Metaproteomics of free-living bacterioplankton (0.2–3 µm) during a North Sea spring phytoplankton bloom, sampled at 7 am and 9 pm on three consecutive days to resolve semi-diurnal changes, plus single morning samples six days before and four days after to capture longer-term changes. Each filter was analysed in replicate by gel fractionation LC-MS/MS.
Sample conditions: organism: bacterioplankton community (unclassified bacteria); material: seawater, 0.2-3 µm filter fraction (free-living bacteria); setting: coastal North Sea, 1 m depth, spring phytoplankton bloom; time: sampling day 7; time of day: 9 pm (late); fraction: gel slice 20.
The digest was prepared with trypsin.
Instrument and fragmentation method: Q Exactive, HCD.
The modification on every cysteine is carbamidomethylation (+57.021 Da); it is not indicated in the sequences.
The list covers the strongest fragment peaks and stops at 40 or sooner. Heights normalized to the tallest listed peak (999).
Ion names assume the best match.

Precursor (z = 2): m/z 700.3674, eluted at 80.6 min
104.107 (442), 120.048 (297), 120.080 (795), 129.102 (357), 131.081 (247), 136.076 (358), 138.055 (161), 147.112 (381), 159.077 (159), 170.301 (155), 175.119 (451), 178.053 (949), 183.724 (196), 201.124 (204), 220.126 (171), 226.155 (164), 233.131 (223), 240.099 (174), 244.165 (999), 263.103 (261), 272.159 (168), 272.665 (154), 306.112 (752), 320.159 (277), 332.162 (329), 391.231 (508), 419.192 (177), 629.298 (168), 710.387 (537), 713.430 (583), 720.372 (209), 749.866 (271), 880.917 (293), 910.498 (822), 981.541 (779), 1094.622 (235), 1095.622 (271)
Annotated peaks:
244.165,y2
910.498,y8
120.080,imm F
981.541,y9
306.112,b3
710.387,y6
391.231,y3
147.112,y1
136.076,imm Y
129.102,y1-H2O
332.162,int. AM[Oxidation]L
320.159,int. VGY
1095.622,y10 M+1
131.081,a2
1094.622,y10
201.124,int. TV
419.192,b4
272.159,int. ATV
226.155,y2-H2O
159.077,b2
Possible sequences: {"SAM[Oxidation]LATVGYVFPK": "secure"}
Mods: oxidation on M3; Formula: C65H102N14O18S; Monoisotopic mass: 1398.7217 Da; Bond coverage: 8 of 12; Precursor neutral mass: 1398.720 Da